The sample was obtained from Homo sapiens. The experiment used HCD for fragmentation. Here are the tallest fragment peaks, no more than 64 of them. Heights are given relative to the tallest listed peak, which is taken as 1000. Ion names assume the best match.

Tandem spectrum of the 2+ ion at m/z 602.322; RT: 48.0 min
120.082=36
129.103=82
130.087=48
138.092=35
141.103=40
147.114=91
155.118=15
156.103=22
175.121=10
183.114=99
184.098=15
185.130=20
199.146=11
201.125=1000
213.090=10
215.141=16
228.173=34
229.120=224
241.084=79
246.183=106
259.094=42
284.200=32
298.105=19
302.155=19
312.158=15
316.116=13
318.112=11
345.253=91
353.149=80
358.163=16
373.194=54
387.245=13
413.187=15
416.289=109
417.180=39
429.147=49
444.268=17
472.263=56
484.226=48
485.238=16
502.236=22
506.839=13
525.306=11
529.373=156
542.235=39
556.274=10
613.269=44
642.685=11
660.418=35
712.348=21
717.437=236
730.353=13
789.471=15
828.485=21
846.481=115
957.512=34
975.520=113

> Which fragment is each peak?
y1 +K 147.11; y2 +V 246.18; y3 +V 345.25; y4 +A 416.29; y5 +L 529.37; y6 +M 660.42; y7 +G 717.44; y8 +E 846.48; y9 +E 975.52; b2 +DL 229.12; b3 +E 358.16; y1-H2O 129.10; y1-NH3 130.09; y2-H2O 228.17; y9-H2O 957.51; a2 201.13; internal LA 185.13; internal VV 199.15; internal EE-H2O 241.08; internal EE 259.09; internal LAV 284.20; internal EEG-H2O 298.11; internal GML 302.16; internal EEG 316.12; internal EGM 318.11; internal GMLA 373.19

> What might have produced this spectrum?
DLEEGMLAVVK
Estimated confidence: near certain, 99%
Other possibilities: none

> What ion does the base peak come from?
m/z 201.125 represents a2, namely the first 2 residues (DL), charge 1+, minus CO.